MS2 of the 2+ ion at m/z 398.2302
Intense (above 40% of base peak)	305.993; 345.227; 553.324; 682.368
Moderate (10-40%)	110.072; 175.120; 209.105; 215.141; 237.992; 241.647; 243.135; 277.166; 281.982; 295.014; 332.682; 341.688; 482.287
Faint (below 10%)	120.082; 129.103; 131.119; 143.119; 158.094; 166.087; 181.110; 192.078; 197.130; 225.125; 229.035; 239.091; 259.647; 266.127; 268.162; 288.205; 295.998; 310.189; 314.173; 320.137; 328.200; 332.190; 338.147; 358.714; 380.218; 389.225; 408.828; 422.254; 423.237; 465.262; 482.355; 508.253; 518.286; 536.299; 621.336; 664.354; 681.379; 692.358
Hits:
  LQ[Deamidated]AHGIR: 0.99
PTMs: deamidation on Q2; Calculated monoisotopic mass: 794.4399 Da; Error: +7.5 ppm; Explained intensity: 69%; Bonds covered: 6 of 6; Stretches of unproven order: none
Ion assignments: 110.072 is imm H, 158.094 is y1-NH3, 175.120 is y1, 181.110 is int AH-CO, 209.105 is int AH, 215.141 is a2, 225.125 is b2-H2O, 241.647 is y4++, 243.135 is b2, 266.127 is int AHG, 277.166 is y5++, 288.205 is y2, 314.173 is b3, 328.200 is y3-NH3, 338.147 is int Q[Deamidated]AH, 341.688 is y6++, 345.227 is y3, 389.225 is precursor-H2O++, 465.262 is y4-NH3, 482.287 is y4, 508.253 is b5, 536.299 is y5-NH3, 553.324 is y5, 621.336 is b6, 682.368 is y6

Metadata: The sample is from Homo sapiens. Cleavage enzyme: trypsin. The fragments were produced by HCD.